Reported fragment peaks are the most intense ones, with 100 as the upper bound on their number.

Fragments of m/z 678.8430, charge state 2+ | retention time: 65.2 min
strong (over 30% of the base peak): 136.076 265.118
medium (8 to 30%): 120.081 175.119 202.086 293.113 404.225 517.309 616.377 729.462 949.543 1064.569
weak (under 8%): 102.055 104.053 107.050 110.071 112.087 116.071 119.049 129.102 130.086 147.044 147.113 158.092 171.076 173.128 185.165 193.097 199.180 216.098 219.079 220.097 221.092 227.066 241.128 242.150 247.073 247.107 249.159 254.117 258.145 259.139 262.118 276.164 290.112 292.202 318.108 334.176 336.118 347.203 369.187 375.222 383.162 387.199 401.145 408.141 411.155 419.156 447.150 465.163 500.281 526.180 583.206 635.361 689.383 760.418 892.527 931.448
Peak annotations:
175.119: y1 +R
276.164: y2 +T
347.203: y3 +A
404.225: y4 +G
517.309: y5 +L
616.377: y6 +V
729.462: y7 +L
892.527: y8 +Y
949.543: y9 +G
1064.569: y10 +D
293.113: b2 +YE
408.141: b3 +D
465.163: b4 +G
158.092: y1-NH3
259.139: y2-NH3
387.199: y4-NH3
500.281: y5-NH3
447.150: b4-H2O
265.118: a2
193.097: internal GY-CO
221.092: internal GY
242.150: internal LGA
334.176: internal GYL
336.118: internal DGY
102.055: imm(E)
112.087: imm(R-NH3)
136.076: imm(Y)
Shortlist: {"YEDGYLVLGATR": "almost certain, 99%"}
Calculated monoisotopic mass: 1355.6721 Da; Mass error: -0.5 ppm; Intensity explained: 74%; Backbone bonds with an ion: 10 of 11; Residues the ladder does not order: Y1-E2

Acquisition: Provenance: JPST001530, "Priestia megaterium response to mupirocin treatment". The sample was taken from Priestia megaterium NBRC 15308 = ATCC 14581. enzyme=trypsin. The measurements were made on Q Exactive.